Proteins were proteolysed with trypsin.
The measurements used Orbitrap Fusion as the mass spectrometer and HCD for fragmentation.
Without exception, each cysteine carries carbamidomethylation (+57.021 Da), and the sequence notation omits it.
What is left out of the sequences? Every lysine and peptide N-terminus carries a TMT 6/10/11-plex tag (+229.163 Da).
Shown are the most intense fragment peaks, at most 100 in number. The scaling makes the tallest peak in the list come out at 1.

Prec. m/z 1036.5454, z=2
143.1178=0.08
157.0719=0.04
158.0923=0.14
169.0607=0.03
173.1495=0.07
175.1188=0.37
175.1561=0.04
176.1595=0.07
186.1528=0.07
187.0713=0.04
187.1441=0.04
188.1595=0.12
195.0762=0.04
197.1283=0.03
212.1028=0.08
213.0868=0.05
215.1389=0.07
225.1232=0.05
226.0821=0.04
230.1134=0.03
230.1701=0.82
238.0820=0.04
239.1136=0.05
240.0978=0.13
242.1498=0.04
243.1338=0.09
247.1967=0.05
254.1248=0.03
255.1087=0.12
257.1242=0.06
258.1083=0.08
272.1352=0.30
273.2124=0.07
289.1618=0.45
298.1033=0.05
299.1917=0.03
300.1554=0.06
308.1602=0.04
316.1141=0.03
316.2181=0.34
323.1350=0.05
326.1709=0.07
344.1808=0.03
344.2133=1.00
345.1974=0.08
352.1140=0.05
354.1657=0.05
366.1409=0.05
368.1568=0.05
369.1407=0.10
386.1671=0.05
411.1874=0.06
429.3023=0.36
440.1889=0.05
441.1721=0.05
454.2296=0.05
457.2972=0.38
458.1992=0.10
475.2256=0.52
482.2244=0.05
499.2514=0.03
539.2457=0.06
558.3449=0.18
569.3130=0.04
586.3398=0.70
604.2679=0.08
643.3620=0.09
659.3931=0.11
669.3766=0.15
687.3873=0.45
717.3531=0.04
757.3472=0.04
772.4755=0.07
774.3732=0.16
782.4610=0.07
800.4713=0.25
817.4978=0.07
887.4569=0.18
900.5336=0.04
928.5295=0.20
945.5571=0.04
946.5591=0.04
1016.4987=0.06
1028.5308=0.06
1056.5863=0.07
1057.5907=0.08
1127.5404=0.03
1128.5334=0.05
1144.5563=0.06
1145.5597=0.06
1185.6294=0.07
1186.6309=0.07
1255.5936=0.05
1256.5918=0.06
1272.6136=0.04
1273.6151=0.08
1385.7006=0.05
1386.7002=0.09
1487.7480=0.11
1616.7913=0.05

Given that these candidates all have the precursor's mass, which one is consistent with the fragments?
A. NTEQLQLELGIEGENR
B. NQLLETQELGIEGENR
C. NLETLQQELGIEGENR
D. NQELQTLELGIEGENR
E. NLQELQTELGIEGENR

The answer is C. Per candidate, the matched b and y ions number 11 for A, 14 for B, 19 for C, 11 for D and 13 for E.

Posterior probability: 99%
Marked peaks:
344.2133: b1
230.1701: tag ion
586.3398: b3
475.2256: y4
687.3873: b4
289.1618: y2
457.2972: b2
175.1188: y1
429.3023: a2
316.2181: a1
272.1352: y2-NH3
800.4713: b5
928.5295: b6
558.3449: a3
887.4569: y8
774.3732: y7
669.3766: b4-H2O
158.0923: y1-NH3
240.0978: internal QE-H2O
659.3931: a4
458.1992: y4-NH3
243.1338: internal LE
258.1083: internal QE
604.2679: y5
1057.5907: b7 M+1
1186.6309: b8 M+1
772.4755: a5
326.1709: internal LET-H2O
1056.5863: b7
782.4610: b5-H2O
215.1389: internal TL
1185.6294: b8
1145.5597: y10 M+1
1144.5563: y10
257.1242: internal QQ
1256.5918: y11-NH3 M+1
1016.4987: y9
300.1554: internal ELG
386.1671: internal QQE
225.1232: internal LE-H2O
368.1568: internal QQE-H2O
1385.7006: y12
298.1033: internal EGE-H2O
1255.5936: y11-NH3
242.1498: internal LQ
1272.6136: y11
187.0713: internal EG
187.1441: internal TL-CO
569.3130: b3-NH3
900.5336: a6
757.3472: y7-NH3
717.3531: y6
1127.5404: y10-NH3
344.1808: internal LET
316.1141: internal EGE
197.1283: internal TL-H2O
169.0607: internal EG-H2O
230.1134: internal QE-CO
499.2514: internal LQQE